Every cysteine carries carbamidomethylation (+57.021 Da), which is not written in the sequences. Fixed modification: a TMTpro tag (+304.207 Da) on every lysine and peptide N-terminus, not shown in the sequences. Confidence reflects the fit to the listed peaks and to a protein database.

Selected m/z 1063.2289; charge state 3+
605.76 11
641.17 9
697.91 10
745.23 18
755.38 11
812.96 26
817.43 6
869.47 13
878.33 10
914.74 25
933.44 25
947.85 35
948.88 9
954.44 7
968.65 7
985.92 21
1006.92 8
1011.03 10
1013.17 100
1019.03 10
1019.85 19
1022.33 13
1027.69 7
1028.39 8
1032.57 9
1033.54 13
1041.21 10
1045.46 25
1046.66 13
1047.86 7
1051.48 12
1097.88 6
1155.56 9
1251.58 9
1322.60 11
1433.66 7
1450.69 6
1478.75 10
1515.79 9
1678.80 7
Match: ALQEAHQQALDDLQAEEDKVNTL
Match confidence: 0.99
Mods: only the fixed ones; Chemical formula: C124[13C]14H225N33[15N]4O48; Calculated monoisotopic mass: 3186.6654 Da; Intensity explained: 47%; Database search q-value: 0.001; From protein: Myosin-7 (MYH7, P12883); Residues: 998-1020; Organism: Homo sapiens; Measured neutral mass: 3186.665 Da; Order not shown by the fragments: A1-A5, A9-L10, K19-V20
Interpreted peaks: 605.76 = b8 2+, 697.91 = b10 2+, 755.38 = b11 2+, 812.96 = b12 2+, 817.43 = b5, 869.47 = b13 2+, 878.33 = y5, 933.44 = b14 2+, 947.85 = b20 3+, 954.44 = b6, 985.92 = b21 3+, 1019.85 = b22 3+, 1033.54 = b16 2+, 1097.88 = b17 2+, 1155.56 = b18 2+, 1251.58 = y8, 1322.60 = y9, 1433.66 = y10-NH3, 1450.69 = y10, 1478.75 = b21 2+, 1678.80 = y12

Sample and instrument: This sample is of Homo sapiens origin. Digestion of the proteins employed trypsin. Data were collected with CID fragmentation on Orbitrap Fusion Lumos. Expect fragment mass errors of up to 0.5 m/z.